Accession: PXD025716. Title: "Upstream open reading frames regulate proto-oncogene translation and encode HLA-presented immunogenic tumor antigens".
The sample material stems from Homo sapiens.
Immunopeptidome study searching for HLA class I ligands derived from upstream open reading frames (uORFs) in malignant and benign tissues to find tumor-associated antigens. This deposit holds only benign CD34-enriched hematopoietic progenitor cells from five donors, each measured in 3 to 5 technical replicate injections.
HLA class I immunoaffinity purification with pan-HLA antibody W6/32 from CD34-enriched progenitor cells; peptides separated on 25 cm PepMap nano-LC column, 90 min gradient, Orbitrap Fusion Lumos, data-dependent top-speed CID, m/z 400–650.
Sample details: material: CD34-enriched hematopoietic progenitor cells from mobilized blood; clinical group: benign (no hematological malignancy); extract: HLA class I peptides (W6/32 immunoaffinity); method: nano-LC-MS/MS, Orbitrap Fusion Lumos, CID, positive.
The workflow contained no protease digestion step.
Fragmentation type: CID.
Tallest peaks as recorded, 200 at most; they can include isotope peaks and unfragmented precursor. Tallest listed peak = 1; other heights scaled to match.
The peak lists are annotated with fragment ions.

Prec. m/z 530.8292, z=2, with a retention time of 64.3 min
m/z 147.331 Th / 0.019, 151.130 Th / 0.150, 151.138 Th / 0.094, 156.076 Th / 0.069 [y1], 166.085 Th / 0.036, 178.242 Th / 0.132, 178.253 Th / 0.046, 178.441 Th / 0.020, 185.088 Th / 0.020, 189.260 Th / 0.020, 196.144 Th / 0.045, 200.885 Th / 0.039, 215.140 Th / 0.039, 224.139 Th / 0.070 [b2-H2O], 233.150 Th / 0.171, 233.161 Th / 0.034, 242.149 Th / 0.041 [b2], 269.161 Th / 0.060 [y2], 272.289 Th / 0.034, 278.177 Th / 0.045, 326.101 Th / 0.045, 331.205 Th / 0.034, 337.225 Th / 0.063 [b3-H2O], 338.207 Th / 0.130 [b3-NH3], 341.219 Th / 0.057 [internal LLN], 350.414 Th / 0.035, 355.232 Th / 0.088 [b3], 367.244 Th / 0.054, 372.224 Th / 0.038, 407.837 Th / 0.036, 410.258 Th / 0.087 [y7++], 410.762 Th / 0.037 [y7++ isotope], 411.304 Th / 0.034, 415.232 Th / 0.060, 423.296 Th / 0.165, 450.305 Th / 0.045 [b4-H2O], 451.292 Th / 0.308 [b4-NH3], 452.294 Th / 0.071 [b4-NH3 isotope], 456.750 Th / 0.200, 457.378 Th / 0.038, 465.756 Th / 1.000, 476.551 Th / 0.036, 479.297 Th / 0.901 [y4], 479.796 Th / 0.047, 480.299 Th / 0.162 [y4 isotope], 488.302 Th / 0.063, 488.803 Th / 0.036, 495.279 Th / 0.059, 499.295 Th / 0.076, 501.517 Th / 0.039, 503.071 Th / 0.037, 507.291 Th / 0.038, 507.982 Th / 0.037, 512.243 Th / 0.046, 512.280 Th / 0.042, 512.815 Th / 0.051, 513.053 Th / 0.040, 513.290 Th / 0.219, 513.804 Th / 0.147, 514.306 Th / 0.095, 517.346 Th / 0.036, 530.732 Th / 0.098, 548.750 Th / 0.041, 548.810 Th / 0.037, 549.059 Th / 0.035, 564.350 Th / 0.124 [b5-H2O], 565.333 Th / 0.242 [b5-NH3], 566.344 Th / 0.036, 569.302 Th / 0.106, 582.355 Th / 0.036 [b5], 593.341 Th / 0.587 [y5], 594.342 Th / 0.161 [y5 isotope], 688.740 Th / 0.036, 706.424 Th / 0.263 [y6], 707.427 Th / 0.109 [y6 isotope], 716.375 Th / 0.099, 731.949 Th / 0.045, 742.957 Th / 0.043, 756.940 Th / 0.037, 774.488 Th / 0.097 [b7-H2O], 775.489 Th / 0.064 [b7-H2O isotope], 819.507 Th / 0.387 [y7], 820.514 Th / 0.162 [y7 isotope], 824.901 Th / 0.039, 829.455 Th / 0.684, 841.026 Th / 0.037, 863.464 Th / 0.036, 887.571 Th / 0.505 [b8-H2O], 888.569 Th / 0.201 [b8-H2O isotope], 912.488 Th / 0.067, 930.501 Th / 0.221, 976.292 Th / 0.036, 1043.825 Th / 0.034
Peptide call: QLLLNPLLH (confidence 99%)
Modifications: none
Precursor error: -0.2 ppm
Bond coverage: 6 of 8
Source protein: Ribonucleoprotein PTB-binding 1 (RAVER1, Q8IY67)
Location: 344-352
Precursor neutral mass: 1059.644 Da
Residues whose order the peaks leave open: Q1-L2, P6-L7
Likely co-fragmented peptide: RPISDFLTL (2+), giving y2 = 233.150, b3 = 367.244, b5 = 569.302, b6 = 716.375, b7 = 829.455, b8 = 930.501